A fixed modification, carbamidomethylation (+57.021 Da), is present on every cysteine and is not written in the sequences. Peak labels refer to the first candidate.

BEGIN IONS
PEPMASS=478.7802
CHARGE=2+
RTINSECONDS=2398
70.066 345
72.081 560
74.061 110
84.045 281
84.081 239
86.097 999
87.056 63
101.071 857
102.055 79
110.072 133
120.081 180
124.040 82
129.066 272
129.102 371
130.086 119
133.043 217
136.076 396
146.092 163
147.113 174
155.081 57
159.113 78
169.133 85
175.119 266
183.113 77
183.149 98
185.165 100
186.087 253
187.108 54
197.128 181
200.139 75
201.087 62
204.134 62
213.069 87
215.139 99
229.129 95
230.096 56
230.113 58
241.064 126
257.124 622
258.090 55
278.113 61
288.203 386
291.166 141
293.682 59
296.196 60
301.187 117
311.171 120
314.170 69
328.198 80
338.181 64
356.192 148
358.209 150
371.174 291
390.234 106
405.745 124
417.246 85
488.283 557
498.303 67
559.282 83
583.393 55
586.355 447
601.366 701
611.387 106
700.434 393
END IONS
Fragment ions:
175.119 → y1
288.203 → y2
417.246 → y3
488.283 → y4
601.366 → y5
301.187 → y5++
700.434 → y6
129.066 → b2
257.124 → b3
356.192 → b4
405.745 → y7-H2O++
338.181 → b4-H2O
101.071 → a2
229.129 → a3
328.198 → a4
186.087 → internal-GQ
201.087 → internal-AE
314.170 → internal-IAE
72.081 → imm(V)
84.045 → imm(E-H2O)
86.097 → imm(L/I)
102.055 → imm(E)
Peptide call: AGQVIAEIR (confidence 0.99)
Mass error: +0.8 ppm; Share of listed intensity explained: 55%; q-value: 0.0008; Protein's organism: Dicentrarchus labrax; Residues the ladder does not order: A1-G2
Probable second peptide in the scan: CPIPVVSGK, charge 2, m/z 478.77; its peaks: y1 147.113, y2 204.134, b2 258.090, y3 291.166, b3 371.174, y4 390.234, y6 586.355

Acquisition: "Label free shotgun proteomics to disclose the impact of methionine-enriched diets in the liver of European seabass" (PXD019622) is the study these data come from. Sampled organism(s): Dicentrarchus labrax. The sample: material: liver; time: 85 days of feeding. Protease: trypsin. The instrument in this experiment was Q Exactive.